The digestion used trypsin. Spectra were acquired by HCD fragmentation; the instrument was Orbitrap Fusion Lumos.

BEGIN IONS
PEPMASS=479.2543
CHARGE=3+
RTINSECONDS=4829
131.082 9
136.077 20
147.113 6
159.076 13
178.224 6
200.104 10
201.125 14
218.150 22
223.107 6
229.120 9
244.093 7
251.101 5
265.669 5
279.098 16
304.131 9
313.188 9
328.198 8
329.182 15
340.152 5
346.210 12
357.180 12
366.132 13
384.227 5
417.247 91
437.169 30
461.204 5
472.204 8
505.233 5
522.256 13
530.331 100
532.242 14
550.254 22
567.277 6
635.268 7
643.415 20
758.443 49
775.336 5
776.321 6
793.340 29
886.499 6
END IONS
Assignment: ASYDLQDLLAQAK - high, 99%
Molecular formula: C63H102N16O22; Calculated mass: 1434.7355 Da; Precursor mass error: +3.9 ppm; Share of listed intensity explained: 93%; Cleavages seen: 10 of 12; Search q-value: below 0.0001; Neutral mass: 1434.741 Da
Fragment assignments:
530.331 y5
417.247 y4
758.443 y7
437.169 b4
793.340 b7
550.254 b5
218.150 y2
643.415 y6
136.077 immonium Y
279.098 int YD
329.182 y3-NH3
201.125 y2-NH3
532.242 b5-H2O
159.076 b2
522.256 a5
366.132 int SYD
346.210 y3
357.180 int DLQ
200.104 int AQ
229.120 int DL
304.131 b3-H2O
131.082 a2
313.188 int LAQ
328.198 y3-H2O
472.204 int DLQD
244.093 int QD
776.321 b7-NH3
886.499 y8
147.113 y1
265.669 y5++
384.227 int LAQA
775.336 b7-H2O